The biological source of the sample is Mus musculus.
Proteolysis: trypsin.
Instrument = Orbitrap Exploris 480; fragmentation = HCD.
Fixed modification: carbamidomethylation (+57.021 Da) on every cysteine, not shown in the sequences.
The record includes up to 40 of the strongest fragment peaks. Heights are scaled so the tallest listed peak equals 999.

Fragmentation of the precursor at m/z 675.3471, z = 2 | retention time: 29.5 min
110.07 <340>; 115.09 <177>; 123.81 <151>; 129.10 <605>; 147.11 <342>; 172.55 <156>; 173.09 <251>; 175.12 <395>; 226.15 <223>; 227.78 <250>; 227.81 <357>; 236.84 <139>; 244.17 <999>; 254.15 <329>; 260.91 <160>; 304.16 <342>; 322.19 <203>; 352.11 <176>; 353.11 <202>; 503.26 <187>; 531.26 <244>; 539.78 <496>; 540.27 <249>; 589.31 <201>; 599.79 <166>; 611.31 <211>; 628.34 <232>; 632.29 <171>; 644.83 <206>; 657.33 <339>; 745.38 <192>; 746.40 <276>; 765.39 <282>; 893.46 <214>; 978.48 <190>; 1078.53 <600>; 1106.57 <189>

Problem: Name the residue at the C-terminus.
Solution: Lysine, i.e. K.

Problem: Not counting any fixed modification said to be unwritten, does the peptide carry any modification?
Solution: No modification to report.

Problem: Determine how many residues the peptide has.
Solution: Residue count: 12.

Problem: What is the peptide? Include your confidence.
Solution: ATVGQQHQQQPK
Confidence: confident, 99%
Next best: none in contention

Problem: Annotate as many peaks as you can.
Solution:
m/z 110.07: Imm-H
m/z 129.10: y1-H2O
m/z 147.11: y1
m/z 173.09: b2
m/z 226.15: y2-H2O
m/z 244.17: y2
m/z 254.15: b3-H2O
m/z 531.26: y9-NH3^2+
m/z 539.78: y9^2+
m/z 589.31: y10^2+
m/z 611.31: y5-NH3
m/z 628.34: y5
m/z 765.39: y6
m/z 893.46: y7
m/z 978.48: b9
m/z 1078.53: y9

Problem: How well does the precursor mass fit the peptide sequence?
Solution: The theoretical m/z is 675.3497, which gives an error of -3.8 ppm.